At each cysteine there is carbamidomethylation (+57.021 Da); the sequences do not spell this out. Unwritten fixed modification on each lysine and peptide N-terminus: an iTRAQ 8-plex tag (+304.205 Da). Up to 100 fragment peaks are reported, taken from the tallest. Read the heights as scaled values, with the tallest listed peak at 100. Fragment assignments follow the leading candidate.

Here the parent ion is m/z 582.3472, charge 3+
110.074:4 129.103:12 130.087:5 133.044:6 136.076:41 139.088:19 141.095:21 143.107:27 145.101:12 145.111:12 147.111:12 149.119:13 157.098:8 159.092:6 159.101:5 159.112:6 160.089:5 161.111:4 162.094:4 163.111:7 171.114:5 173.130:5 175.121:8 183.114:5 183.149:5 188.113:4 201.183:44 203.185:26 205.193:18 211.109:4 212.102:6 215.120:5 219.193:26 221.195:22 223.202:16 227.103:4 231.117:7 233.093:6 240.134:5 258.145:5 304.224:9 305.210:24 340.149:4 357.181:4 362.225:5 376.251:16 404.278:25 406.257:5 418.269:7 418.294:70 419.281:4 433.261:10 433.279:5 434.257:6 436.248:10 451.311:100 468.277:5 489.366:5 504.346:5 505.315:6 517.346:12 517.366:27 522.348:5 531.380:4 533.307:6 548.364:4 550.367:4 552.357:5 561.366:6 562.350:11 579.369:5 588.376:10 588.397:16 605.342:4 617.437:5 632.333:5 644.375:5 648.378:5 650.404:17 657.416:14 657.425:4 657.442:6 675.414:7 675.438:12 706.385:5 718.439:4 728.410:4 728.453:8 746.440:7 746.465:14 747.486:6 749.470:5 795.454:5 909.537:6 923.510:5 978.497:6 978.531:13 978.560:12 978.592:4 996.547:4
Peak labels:
immonium Y: 136.076
VAS-H2O internal: 240.134
VAS internal: 258.145
intact tag: 305.210
b1+: 418.294
y1+: 451.311
a2+: 489.366
b2+: 517.366
y2-NH3+: 562.350
y2+: 579.369
b3+: 588.397
y3+: 650.404
b4-H2O+: 657.425
b4+: 675.438
b5-H2O+: 728.453
b5+: 746.465
y4+: 749.470
b6+: 909.537
b7-H2O+: 978.560
b7+: 996.547
Interpretation: LVASAYSVAQK - 99%
Calculated mass: 1744.0344 Da
Precursor error: -8.4 ppm
Share of listed intensity explained: 36%
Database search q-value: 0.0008
Protein's organism: Felis catus
Neutral mass: 1744.020 Da

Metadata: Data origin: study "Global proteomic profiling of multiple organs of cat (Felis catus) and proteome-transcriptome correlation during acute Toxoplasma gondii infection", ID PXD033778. The analysed material came from Felis catus. Experimental condition: time: 7 days post-infection. Digestion of the proteins employed trypsin. Acquired on TripleTOF 5600.